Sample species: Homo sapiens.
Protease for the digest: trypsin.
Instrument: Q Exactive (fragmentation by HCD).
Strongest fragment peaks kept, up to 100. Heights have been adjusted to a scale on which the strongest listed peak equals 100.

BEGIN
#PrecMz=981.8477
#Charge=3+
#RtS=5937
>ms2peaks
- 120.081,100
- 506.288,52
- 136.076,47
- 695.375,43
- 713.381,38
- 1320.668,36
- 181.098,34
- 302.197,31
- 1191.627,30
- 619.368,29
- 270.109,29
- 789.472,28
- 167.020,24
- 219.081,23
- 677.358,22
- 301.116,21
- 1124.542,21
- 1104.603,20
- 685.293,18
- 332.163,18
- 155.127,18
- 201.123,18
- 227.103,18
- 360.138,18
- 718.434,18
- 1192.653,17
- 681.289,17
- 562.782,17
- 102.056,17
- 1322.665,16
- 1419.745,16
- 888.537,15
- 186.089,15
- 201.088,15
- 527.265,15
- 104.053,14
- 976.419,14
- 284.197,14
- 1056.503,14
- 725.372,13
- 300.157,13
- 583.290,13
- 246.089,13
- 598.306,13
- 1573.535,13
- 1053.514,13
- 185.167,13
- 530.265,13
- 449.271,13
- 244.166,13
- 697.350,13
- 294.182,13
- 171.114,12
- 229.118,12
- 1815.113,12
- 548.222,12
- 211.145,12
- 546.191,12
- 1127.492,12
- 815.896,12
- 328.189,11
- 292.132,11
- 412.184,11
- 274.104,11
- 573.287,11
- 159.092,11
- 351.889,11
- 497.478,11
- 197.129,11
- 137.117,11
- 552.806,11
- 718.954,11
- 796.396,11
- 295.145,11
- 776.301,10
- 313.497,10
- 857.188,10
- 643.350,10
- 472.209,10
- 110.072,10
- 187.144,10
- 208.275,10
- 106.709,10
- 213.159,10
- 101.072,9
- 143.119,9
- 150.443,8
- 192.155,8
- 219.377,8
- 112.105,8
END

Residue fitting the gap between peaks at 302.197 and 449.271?
The difference is 147.074, which corresponds to phenylalanine (F), residue mass 147.068.

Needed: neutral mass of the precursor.
Computed: 2942.521 Da. Method: (m/z − 1.00728) × 3.

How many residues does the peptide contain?
Its length is 30 residues.

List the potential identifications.
TGPAATTLPDGAAAESLVESSEVAVIGFFK[Label:13C(6)15N(2)]
Confidence: 99%
Other contenders: none

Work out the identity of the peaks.
102.06	imm(E)
120.08	imm(F)
137.12	y1-H2O
155.13	y1
270.11	internal PDG
284.20	internal AVI
302.20	y2
412.18	internal PDGAA
449.27	y3
506.29	y4
552.81	y10++
619.37	y5
695.38	b8-H2O
713.38	b8
718.43	y6
789.47	y7
888.54	y8
1053.51	b12
1104.60	y10
1124.54	b13
1191.63	y11
1320.67	y12
1419.75	y13